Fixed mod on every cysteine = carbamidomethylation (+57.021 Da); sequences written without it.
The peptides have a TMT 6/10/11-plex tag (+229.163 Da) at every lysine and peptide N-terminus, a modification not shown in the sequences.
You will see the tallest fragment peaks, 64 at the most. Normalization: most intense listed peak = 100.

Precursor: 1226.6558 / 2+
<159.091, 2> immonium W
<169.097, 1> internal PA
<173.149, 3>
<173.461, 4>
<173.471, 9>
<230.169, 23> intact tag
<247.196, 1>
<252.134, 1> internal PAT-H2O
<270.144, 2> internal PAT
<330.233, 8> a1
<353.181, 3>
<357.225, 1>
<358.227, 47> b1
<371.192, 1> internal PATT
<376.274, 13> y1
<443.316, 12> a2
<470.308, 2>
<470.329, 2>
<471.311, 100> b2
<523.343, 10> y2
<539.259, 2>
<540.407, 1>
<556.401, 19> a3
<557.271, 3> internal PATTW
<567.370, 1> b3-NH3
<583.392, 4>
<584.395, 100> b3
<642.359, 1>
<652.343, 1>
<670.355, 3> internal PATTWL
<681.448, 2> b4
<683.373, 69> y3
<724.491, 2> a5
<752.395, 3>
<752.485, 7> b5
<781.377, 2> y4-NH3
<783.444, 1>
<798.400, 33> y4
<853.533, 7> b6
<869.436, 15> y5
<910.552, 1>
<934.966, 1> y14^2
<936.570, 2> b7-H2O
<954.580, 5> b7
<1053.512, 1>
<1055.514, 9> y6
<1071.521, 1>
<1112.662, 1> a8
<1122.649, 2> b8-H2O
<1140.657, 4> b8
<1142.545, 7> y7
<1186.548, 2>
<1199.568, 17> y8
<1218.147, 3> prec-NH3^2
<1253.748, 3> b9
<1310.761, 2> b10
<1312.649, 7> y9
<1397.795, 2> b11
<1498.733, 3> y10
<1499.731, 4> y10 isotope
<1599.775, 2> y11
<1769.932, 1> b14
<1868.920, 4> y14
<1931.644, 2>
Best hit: QLIPATTWLGSWAN(deam)CFK
Probability correct: 0.99
Molecular formula: C109[13C]8H176N24[15N]2O29S; Protein: Putative transporter protein (CTHT_0019260, G0S312); Neutral mass: 2451.297 Da

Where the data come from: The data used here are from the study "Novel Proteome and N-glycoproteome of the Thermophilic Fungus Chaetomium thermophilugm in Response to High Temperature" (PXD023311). Species sampled: Thermochaetoides thermophila. The sample: strain: CGMCC 3.17990; material: mycelium; medium: CCM medium; time: 3 days growth; temperature: 30, 50 and 55 °C mixed in one TMT set; fraction: 7. Digestion: trypsin. The spectra come from Q Exactive Plus, and fragmentation was by HCD.